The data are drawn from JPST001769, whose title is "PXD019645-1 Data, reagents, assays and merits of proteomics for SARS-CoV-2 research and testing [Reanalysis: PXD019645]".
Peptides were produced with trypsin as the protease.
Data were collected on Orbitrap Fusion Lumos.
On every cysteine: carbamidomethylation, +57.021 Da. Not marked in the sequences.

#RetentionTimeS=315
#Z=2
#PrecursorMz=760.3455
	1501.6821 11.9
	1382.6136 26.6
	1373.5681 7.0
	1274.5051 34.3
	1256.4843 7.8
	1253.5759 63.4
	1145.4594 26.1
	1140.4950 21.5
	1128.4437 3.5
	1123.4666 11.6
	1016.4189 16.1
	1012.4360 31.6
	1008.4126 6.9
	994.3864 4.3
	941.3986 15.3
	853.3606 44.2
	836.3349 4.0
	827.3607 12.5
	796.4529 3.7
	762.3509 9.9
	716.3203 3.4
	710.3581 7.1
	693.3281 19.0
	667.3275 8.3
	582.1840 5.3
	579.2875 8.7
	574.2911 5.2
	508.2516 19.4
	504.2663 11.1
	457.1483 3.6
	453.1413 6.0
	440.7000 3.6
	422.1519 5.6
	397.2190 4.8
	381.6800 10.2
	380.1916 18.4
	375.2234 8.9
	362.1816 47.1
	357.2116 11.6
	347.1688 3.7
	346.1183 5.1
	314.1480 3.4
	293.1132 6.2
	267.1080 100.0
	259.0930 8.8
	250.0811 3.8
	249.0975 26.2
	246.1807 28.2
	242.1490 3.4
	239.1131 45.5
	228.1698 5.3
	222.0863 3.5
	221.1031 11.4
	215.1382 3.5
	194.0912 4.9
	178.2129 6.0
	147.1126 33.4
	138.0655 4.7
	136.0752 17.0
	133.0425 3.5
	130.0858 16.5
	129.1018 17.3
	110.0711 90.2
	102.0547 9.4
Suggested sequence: HELQANCYEEVK
How sure: near certain
Precursor error: -0.6 ppm
Bond coverage: 11 of 11
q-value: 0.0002
Marked peaks:
m/z 102.0547: Imm-E
m/z 110.0711: Imm-H
m/z 129.1018: y1-H2O
m/z 130.0858: y1-NH3
m/z 133.0425: Imm-C(cam)
m/z 136.0752: Imm-Y
m/z 147.1126: y1
m/z 228.1698: y2-H2O
m/z 239.1131: a2
m/z 242.1490: internal LQ
m/z 246.1807: y2
m/z 249.0975: b2-H2O
m/z 259.0930: internal EE
m/z 267.1080: b2
m/z 293.1132: internal YE
m/z 346.1183: internal ANC
m/z 347.1688: b6^2
m/z 357.2116: y3-H2O
m/z 362.1816: b3-H2O
m/z 375.2234: y3
m/z 380.1916: b3
m/z 422.1519: internal YEE
m/z 453.1413: internal CYE
m/z 504.2663: y4
m/z 508.2516: b4
m/z 579.2875: b5
m/z 582.1840: internal CYEE
m/z 667.3275: y5
m/z 693.3281: b6
m/z 827.3607: y6
m/z 836.3349: b7-NH3
m/z 853.3606: b7
m/z 941.3986: y7
m/z 1012.4360: y8
m/z 1016.4189: b8
m/z 1123.4666: y9-NH3
m/z 1128.4437: b9-NH3
m/z 1140.4950: y9
m/z 1145.4594: b9
m/z 1253.5759: y10
m/z 1256.4843: b10-H2O
m/z 1274.5051: b10
m/z 1373.5681: b11
m/z 1382.6136: y11